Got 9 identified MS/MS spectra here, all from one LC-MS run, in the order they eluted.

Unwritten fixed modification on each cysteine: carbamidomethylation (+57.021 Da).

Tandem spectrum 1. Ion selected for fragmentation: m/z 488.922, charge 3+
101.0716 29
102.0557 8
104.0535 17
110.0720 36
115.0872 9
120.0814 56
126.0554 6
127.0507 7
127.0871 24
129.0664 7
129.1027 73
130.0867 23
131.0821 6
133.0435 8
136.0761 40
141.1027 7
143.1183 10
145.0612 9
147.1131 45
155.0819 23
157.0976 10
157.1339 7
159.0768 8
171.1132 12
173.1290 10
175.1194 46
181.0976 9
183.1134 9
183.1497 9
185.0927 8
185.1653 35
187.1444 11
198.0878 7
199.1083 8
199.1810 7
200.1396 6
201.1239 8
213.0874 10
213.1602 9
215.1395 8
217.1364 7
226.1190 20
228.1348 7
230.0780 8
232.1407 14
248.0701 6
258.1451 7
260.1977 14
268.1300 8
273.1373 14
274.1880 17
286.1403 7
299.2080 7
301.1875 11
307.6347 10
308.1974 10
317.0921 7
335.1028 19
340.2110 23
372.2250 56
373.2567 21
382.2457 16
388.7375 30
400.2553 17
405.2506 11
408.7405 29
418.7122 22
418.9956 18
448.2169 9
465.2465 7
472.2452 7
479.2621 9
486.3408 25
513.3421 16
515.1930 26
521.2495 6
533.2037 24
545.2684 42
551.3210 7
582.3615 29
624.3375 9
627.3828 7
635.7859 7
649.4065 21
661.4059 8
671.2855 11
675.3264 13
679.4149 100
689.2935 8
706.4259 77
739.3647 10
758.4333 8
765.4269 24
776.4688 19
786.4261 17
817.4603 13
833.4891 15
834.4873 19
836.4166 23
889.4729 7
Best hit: CSSPTVGPPPLPQK
Reliability: 0.99
Order taken from the database: C1-S2, P4-T5, P10-L11, P12-Q13
Ion assignments: immonium Q 101.07, y1-H2O 129.10, y1-NH3 130.09, a1 133.04, y1 147.11, b2 248.07, y2-NH3 258.15, internal SPT-H2O 268.13, internal SPT 286.14, internal PPL 308.20, b3-H2O 317.09, b3 335.10, y6²⁺ 340.21, y3 372.23, y7²⁺ 388.74, internal PPPL 405.25, b5-H2O 515.19, b5 533.20, y5 582.36, b7-H2O 671.29, y6 679.41, b7 689.29, y7 776.47, y8 833.49

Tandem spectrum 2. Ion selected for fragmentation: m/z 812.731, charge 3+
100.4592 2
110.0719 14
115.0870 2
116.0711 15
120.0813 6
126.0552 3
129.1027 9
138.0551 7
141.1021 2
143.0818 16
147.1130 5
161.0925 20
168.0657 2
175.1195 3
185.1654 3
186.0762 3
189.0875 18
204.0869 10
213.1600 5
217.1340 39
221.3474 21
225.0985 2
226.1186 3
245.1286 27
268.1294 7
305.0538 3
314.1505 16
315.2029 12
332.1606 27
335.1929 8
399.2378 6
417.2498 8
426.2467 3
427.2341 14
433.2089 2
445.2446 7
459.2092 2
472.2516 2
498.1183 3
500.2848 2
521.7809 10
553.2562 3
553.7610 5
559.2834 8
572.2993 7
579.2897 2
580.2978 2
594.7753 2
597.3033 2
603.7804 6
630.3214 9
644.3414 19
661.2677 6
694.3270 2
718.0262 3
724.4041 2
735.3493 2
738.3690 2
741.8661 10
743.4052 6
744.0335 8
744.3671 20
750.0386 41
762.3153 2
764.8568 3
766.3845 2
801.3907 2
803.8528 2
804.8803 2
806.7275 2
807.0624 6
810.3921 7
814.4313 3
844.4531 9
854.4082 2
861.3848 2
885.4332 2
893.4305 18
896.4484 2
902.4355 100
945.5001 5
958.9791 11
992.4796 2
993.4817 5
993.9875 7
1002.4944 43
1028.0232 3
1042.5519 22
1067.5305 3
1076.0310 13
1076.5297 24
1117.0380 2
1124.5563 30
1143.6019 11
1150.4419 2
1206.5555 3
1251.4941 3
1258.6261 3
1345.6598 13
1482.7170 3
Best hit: STPFSIPSHHSDTPTTLASHSTK
Reliability: 0.99
Order taken from the database: S1-T2, P7-S8, S21-T22
Ion assignments: immonium H 110.07, y2-NH3²⁺ 116.07, immonium F 120.08, y1-H2O 129.10, y1 147.11, a2 161.09, b2 189.09, internal PF-CO 217.13, internal SH 225.10, internal PF 245.13, b3-H2O 268.13, internal PFS-H2O 314.15, internal PFS 332.16, y3 335.19, b4 433.21, internal PFSI 445.24, internal PSHH 459.21, y4 472.25, y10²⁺ 521.78, y5 559.28, y11²⁺ 572.30, y6 630.32, internal PSHHSD 661.27, y14²⁺ 741.87, y7 743.41, y21³⁺ 750.04, y15-H2O²⁺ 801.39, precursor-H2O³⁺ 806.73, precursor-NH3³⁺ 807.06, y15²⁺ 810.39, y8 844.45, y17-H2O²⁺ 893.43, y17²⁺ 902.44, y9 945.50, y18²⁺ 958.98, y19-H2O²⁺ 993.48, y19-NH3²⁺ 993.99, y19²⁺ 1002.49, y10 1042.55, y20²⁺ 1076.03, y20²⁺ M+1 1076.53, y21²⁺ 1124.56, y11 1143.60, y12 1258.63, y13 1345.66, y14 1482.72

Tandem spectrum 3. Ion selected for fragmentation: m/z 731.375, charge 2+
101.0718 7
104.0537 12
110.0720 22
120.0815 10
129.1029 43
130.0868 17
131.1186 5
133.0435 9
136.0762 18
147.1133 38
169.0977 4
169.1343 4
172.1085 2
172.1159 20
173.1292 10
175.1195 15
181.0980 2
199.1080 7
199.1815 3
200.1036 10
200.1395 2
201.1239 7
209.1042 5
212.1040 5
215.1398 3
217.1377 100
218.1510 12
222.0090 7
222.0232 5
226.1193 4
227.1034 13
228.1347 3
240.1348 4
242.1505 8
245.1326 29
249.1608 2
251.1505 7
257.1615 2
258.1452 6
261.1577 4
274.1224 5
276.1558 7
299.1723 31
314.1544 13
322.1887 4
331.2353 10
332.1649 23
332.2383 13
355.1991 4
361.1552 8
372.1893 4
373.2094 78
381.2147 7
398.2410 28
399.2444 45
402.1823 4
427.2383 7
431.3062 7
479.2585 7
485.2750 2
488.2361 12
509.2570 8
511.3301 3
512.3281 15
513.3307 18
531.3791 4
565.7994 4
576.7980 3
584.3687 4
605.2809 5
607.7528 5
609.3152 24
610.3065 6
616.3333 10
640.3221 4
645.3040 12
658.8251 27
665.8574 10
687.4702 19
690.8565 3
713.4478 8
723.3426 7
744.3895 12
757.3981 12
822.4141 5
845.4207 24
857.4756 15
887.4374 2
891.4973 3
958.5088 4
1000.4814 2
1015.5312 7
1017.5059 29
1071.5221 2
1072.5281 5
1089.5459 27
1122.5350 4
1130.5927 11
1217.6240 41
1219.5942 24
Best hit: MISLCLQKDPEK
Reliability: 0.99
Order taken from the database: none
Ion assignments: immonium Q 101.07, immonium M 104.05, y1-H2O 129.10, y1-NH3 130.09, immonium C(cam) 133.04, y1 147.11, internal IS-CO 173.13, internal PE-CO 199.11, internal IS 201.12, a2 217.14, internal PE 227.10, internal LQ 242.15, b2 245.13, internal QK 257.16, y2-H2O 258.15, internal LC 274.12, y2 276.16, b3-H2O 314.15, b3 332.16, y3-H2O 355.20, internal SLC 361.16, internal QKD 372.19, y3 373.21, internal CLQ 402.18, b4-H2O 427.24, internal LQKD 485.28, y4 488.24, y8²⁺ 509.26, y9²⁺ 565.80, b5 605.28, y10²⁺ 609.32, y5 616.33, y11²⁺ 665.86, y6 744.39, y7 857.48, y8-NH3 1000.48, y8 1017.51, b9-NH3 1072.53, b9 1089.55, y9 1130.59, y10 1217.62
Likely also present: FPPYHVGQTFDR/2 at m/z 732.36, with y1 175.12, y6 723.34, y7 822.41, y9 1122.54, y10 1219.59

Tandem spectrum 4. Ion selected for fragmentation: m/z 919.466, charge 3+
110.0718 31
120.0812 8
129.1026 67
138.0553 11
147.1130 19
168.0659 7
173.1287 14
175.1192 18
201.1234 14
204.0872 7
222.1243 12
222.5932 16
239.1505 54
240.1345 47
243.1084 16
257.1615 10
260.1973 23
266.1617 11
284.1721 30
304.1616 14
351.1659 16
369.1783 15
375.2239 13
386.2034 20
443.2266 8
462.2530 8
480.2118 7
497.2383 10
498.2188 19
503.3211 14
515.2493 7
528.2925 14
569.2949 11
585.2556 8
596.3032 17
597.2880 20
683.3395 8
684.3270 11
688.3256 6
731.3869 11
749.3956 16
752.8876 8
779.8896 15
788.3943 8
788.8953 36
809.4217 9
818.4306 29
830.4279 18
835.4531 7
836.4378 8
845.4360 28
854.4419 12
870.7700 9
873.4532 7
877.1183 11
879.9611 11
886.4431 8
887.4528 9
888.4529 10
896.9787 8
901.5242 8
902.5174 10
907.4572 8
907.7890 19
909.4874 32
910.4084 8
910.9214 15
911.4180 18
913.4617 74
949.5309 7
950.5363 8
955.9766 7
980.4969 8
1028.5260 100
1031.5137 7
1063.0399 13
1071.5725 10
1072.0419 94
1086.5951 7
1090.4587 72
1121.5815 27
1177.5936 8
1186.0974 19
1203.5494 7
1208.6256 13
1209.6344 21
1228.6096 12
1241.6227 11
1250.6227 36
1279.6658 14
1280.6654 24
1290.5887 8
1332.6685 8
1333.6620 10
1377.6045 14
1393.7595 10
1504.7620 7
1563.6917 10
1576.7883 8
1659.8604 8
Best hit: QKEEVSPEAVGVTSQRPVFCPFHK
Reliability: 0.99
Order taken from the database: Q1-K2, P7-A9, G11-R16, P17-F19, P21-F22
Ion assignments: immonium H 110.07, b2-H2O²⁺ 120.08, y1-H2O 129.10, y1 147.11, internal VT-CO 173.13, internal VT 201.12, b2-H2O 239.15, b2-NH3 240.13, b2 257.16, y2-H2O 266.16, y2 284.17, b3-NH3 369.18, b3 386.20, b4-H2O 497.24, b4-NH3 498.22, b4 515.25, y4 528.29, b5-H2O 596.30, b5-NH3 597.29, b6-H2O 683.34, b6-NH3 684.33, y5 688.33, y14²⁺ 830.43, b16-H2O²⁺ 854.44, y15²⁺ 879.96, b8-NH3 910.41, precursor-H2O³⁺ 913.46, y18²⁺ 1028.53, y8 1031.51, y19-H2O²⁺ 1063.04, y19²⁺ 1072.04, y20²⁺ 1121.58, y21-NH3²⁺ 1177.59, y21²⁺ 1186.10, b22-NH3²⁺ 1228.61, y22-H2O²⁺ 1241.62, y22²⁺ 1250.62, y14 1659.86

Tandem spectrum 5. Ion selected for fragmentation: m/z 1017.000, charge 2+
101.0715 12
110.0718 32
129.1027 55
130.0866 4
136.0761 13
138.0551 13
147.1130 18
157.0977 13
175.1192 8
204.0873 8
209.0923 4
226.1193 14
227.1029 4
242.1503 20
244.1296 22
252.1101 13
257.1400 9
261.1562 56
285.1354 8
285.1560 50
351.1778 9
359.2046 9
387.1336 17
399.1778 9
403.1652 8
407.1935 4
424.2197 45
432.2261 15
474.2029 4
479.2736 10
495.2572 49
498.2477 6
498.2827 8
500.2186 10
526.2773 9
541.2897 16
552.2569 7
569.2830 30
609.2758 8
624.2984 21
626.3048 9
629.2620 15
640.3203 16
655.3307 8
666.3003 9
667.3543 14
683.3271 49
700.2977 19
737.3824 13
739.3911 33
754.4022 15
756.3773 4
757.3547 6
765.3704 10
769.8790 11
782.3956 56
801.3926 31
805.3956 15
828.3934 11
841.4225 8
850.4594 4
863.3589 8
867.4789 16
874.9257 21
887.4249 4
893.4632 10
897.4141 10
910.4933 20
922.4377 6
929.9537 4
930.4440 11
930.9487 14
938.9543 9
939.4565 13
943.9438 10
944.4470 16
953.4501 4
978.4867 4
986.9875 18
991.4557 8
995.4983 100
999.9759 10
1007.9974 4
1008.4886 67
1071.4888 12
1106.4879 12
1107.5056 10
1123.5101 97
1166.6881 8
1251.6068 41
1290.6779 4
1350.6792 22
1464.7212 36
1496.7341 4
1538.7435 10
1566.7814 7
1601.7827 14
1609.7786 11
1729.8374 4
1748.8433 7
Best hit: (+43.01)-LQFHNVKPECLEAYNK
Reliability: 0.99
Order taken from the database: P8-E9
Ion assignments: immonium Q 101.07, immonium H 110.07, a1 129.10, y1-NH3 130.09, immonium Y 136.08, y1 147.11, b1 157.10, internal PE-H2O 209.09, internal PE 227.10, y2-NH3 244.13, internal HN 252.11, internal FH-CO 257.14, y2 261.16, internal FH 285.14, b2 285.16, internal HNV 351.18, internal PEC 387.13, internal FHN 399.18, internal ECL 403.17, y3-NH3 407.19, y3 424.22, b3 432.23, internal CLEA 474.20, internal HNVK 479.27, y4 495.26, internal FHNV 498.25, internal PECL 500.22, a4 541.29, b4-NH3 552.26, b4 569.28, y5 624.30, y10²⁺ 626.30, internal PECLE 629.26, a5 655.33, b5-NH3 666.30, b5 683.33, internal PECLEA 700.30, y6 737.38, a6 754.40, b6-NH3 765.37, b12²⁺ 769.88, b6 782.40, y13²⁺ 801.39, b13²⁺ 805.40, y14²⁺ 874.93, b7-NH3 893.46, y7 897.41, b7 910.49, y15-H2O²⁺ 929.95, y15-NH3²⁺ 930.44, y15-NH3²⁺ M+1 930.95, y15²⁺ 938.95, y15²⁺ M+1 939.46, b15²⁺ 943.94, b15²⁺ M+1 944.45, precursor-H2O²⁺ 1008.00, precursor-NH3²⁺ 1008.49, y9-NH3 1106.49, y9 1123.51, y10 1251.61, y11 1350.68, y12 1464.72, b12 1538.74, y13 1601.78, b13 1609.78, y14 1748.84

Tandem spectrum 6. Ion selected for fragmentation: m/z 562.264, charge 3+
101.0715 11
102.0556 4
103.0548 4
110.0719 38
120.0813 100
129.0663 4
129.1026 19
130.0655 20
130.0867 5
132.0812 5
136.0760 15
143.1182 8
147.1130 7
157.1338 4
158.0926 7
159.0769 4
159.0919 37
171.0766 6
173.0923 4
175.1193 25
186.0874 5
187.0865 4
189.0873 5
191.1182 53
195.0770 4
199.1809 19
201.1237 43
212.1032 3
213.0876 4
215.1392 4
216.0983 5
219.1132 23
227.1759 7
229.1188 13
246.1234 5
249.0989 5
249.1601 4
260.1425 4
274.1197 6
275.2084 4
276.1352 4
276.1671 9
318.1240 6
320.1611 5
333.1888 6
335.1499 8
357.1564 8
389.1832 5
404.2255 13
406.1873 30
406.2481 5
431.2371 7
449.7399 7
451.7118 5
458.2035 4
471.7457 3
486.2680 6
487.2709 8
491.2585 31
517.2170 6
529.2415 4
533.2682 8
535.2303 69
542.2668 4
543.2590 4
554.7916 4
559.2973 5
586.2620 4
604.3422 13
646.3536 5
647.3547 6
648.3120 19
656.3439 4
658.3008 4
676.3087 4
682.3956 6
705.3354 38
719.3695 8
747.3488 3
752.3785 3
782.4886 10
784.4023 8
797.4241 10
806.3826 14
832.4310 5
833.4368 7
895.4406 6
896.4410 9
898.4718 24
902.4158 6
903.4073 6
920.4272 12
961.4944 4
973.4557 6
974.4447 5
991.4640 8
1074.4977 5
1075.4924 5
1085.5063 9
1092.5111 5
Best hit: AFTSWTANTGIEACR
Reliability: 0.99
Order taken from the database: A1-F2, S4-W5
Ion assignments: immonium E 102.06, immonium F 120.08, y1-NH3 158.09, internal TG 159.08, immonium W 159.09, internal TS-H2O 171.08, internal TA 173.09, y1 175.12, internal AN 186.09, internal TS 189.09, a2 191.12, internal NT 216.10, b2 219.11, internal SW-CO 246.12, internal SW 274.12, y2-NH3 318.12, b3 320.16, y2 335.15, b4-H2O 389.18, y3 406.19, y8-H2O²⁺ 451.71, y4-H2O 517.22, y4 535.23, y5 648.31, b6-H2O 676.31, y6 705.34, b7-H2O 747.35, y7 806.38, y8-H2O 902.42, y8-NH3 903.41, y8 920.43, y9-H2O 973.46, y9-NH3 974.44, y9 991.46, y10-H2O 1074.50, y10-NH3 1075.49, y10 1092.51

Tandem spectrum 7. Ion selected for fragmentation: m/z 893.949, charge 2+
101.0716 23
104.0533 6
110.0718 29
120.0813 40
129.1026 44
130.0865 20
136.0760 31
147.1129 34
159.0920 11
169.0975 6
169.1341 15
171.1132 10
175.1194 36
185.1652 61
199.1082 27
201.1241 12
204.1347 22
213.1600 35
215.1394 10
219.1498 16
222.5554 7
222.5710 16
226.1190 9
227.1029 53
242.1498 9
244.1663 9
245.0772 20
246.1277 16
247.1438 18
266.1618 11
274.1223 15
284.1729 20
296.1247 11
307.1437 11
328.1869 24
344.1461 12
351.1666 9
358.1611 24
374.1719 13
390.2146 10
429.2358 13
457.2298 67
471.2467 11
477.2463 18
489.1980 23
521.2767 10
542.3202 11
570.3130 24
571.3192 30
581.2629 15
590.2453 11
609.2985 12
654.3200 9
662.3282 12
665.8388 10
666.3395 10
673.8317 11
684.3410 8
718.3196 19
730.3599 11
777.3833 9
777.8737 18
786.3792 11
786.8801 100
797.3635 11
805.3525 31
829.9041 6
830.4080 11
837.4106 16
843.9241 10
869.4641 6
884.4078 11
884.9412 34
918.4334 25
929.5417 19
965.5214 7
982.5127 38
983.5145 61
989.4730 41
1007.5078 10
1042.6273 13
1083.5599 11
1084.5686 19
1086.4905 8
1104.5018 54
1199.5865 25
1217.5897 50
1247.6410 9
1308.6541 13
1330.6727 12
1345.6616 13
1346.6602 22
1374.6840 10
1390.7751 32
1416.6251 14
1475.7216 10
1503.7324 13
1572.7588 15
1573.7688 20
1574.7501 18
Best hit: IVDEILDALSHCHHK
Reliability: 0.99
Order taken from the database: C12-H13
Ion assignments: immonium H 110.07, y1-H2O 129.10, y1-NH3 130.09, y1 147.11, a2 185.17, b2 213.16, y2-H2O 266.16, y2 284.17, b3 328.19, internal VDE 344.15, internal DEI 358.16, a4 429.24, b4 457.23, internal DEIL 471.25, a5 542.32, b5 570.31, y4 581.26, y10²⁺ 609.30, y11²⁺ 665.84, y11²⁺ M+1 666.34, y5 718.32, y12²⁺ 730.36, y6 805.35, y14²⁺ 837.41, b8 869.46, precursor-H2O²⁺ 884.94, y7 918.43, y8 989.47, y9-H2O 1086.49, y9 1104.50, y10-H2O 1199.59, y10 1217.59, y11 1330.67, b13 1503.73, y13 1574.75

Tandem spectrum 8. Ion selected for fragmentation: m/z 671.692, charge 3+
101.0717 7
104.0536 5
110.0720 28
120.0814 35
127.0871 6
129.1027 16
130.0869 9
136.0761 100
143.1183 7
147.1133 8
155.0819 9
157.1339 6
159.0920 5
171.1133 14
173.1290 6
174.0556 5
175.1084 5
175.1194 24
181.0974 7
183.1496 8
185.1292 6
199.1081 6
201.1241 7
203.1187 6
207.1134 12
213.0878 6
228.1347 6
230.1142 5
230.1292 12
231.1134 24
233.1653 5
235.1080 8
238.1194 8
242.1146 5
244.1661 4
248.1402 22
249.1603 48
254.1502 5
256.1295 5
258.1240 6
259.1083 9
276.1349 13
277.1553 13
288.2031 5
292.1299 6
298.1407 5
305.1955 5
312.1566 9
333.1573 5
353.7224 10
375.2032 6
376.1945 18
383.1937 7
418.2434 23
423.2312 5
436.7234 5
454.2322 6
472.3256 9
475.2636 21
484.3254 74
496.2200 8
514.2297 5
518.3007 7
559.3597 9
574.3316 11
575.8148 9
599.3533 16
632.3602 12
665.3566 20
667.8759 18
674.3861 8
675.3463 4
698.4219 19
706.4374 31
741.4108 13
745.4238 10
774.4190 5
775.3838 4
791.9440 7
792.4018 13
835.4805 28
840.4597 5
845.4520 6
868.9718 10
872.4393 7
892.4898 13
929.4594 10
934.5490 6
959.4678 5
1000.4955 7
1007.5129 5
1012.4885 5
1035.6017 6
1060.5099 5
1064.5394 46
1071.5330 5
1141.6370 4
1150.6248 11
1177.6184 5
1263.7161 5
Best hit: QFGPTFALDTVHVDPVIR as its M+1 isotope
Reliability: 0.90
Order taken from the database: Q1-F2, P4-T5, P15-V16
Ion assignments: a1 101.07, immonium H 110.07, immonium F 120.08, y1 175.12, internal GPT-H2O 238.12, a2 248.14, internal GPT 256.13, b2-H2O 258.12, b2-NH3 259.11, b2 276.13, y2 288.20, internal VDP 312.16, b3 333.16, y7²⁺ 418.24, y4 484.33, b5-NH3 514.23, y9²⁺ 518.30, y10²⁺ 575.81, y5 599.35, y11²⁺ 632.36, precursor-H2O³⁺ 665.36, y12²⁺ 667.88, y6 698.42, y13²⁺ 741.41, y7 835.48, y15²⁺ 840.46, y16²⁺ 868.97, y8 934.55, b9-H2O 959.47, y9 1035.60, b10-H2O 1060.51, y10 1150.62, y11 1263.72
Likely also present: YLGDFADTLGLR/2 at m/z 670.85, with b2 277.16, y5 559.36, y6 674.39, y7 745.42, y8 892.49, y9 1007.51, y10 1064.54, y11 1177.62

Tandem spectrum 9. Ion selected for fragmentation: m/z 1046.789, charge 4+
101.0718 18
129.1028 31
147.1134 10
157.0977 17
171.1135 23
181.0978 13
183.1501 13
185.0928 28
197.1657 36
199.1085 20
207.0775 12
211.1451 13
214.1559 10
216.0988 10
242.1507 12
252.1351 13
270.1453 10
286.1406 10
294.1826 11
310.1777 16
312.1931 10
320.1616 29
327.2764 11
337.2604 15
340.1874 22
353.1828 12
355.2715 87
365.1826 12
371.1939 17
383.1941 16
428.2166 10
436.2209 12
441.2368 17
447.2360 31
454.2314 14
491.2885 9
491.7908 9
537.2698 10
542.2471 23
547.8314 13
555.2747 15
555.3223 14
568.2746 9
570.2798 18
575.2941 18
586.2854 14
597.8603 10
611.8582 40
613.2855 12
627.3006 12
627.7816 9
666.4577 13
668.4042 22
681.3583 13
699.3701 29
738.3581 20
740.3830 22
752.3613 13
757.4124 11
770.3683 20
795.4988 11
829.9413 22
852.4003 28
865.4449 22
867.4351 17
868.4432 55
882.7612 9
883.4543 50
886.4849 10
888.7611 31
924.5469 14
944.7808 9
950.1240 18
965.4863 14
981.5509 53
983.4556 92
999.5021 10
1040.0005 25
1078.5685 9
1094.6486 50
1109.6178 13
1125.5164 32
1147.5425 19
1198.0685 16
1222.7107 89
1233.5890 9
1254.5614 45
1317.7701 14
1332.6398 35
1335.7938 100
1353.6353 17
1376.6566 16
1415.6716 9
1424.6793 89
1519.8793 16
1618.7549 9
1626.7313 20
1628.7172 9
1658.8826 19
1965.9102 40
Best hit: KIIPTLEEGLQLPSPTATSQLPLESDAVECLNYQHYK as its M+1 isotope
Reliability: 0.90
Order taken from the database: K1-I3, P4-L6, P13-S14, P15-T16, S19-Q20, P22-E24, S25-D26
Ion assignments: immonium Q 101.07, y1-H2O 129.10, y1 147.11, internal PS-CO 157.10, internal GL 171.11, internal PT-H2O 181.10, internal IP-CO 183.15, internal PS 185.09, internal PT 199.11, internal IP 211.15, internal LQ-CO 214.16, internal SQ 216.10, internal LQ 242.15, internal PTA-H2O 252.14, internal PTA 270.15, internal SPT 286.14, internal IPT-H2O 294.18, y2 310.18, internal IPT 312.19, a3 327.28, b3-H2O 337.26, internal PLE 340.19, b3 355.27, internal PTAT 371.19, internal PSPT 383.19, internal EGLQ 428.22, internal PTLE 441.24, y3 447.24, internal PSPTA 454.23, b9²⁺ 491.29, b9²⁺ M+1 491.79, internal PLESD 542.25, b10²⁺ 547.83, internal PTLEE 570.28, y4 575.29, internal PTATSQ 586.29, b11²⁺ 611.86, internal PLESDA 613.29, internal PTLEEG 627.30, y9²⁺ 627.78, b6 666.46, b12²⁺ 668.40, y5 738.36, b7 795.50, y6 852.40, y23³⁺ 888.76, b8 924.55, y25³⁺ 950.12, y7 965.49, y16²⁺ 983.46, y17²⁺ 1040.00, b10 1094.65, b21²⁺ 1109.62, y8 1125.52, y19²⁺ 1147.54, y20²⁺ 1198.07, b11 1222.71, y21²⁺ 1233.59, y9 1254.56, b12-H2O 1317.77, y23²⁺ 1332.64, b12 1335.79, y10 1353.64, y25-H2O²⁺ 1415.67, y11 1424.68, b14 1519.88, y13 1626.73, y16 1965.91

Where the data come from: The sample was prepared from Homo sapiens. Sample conditions: material: bladder tissue; method: LC-MS/MS, Q Exactive HF. The digest was prepared with trypsin. Acquired with HCD fragmentation.